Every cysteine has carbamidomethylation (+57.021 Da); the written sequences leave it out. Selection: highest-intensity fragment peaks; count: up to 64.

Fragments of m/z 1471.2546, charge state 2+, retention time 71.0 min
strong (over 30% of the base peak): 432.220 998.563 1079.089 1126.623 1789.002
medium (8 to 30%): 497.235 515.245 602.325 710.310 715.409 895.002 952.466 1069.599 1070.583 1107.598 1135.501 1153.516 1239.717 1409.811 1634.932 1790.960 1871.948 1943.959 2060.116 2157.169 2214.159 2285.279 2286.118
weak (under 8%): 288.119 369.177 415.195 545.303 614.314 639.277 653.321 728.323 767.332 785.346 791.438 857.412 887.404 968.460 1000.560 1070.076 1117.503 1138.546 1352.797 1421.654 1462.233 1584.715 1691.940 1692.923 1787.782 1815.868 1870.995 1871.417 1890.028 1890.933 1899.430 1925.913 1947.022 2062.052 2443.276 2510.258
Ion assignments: y4 = 432.220, y5 = 545.303, y6 = 602.325, y7 = 715.409, y10 = 998.563, y11 = 1069.599, y12 = 1126.623, y13 = 1239.717, y14 = 1352.797, y15 = 1409.811, y17 = 1634.932, y18 = 1691.940, y19 = 1789.002, y19²⁺ = 895.002, y20 = 1890.028, y22 = 2060.116, y23 = 2157.169, y23²⁺ = 1079.089, y24 = 2214.159, y24²⁺ = 1107.598, y27 = 2443.276, b9 = 728.323, b10 = 785.346, b14 = 1153.516, b21 = 1815.868, b23 = 1943.959, b29 = 2510.258, y4-NH3 = 415.195, y23-H2O²⁺ = 1070.076, y23-NH3²⁺ = 1070.583, b8-H2O = 639.277, b9-H2O = 710.310, b10-H2O = 767.332, b14-H2O = 1135.501, b23-H2O = 1925.913, prec-H2O²⁺ = 1462.233, internal-PP(ox)GT = 369.177
Sequence: GPSGEAGTAGPP(ox)GTPGPQGLLGAP(ox)GILGLP(ox)GSR (more likely than not)

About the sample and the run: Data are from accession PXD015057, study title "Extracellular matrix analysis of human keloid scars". This sample is of Homo sapiens origin. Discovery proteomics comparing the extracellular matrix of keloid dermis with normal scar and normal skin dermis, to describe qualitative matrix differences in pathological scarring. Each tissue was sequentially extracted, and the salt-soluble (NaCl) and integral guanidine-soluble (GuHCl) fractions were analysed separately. Conditions of this sample: material: dermis (de-epithelialized skin); extract: 4 M guanidine hydrochloride (integral ECM fraction). Proteolysis was carried out with trypsin. Tandem mass spectra were obtained on Q Exactive.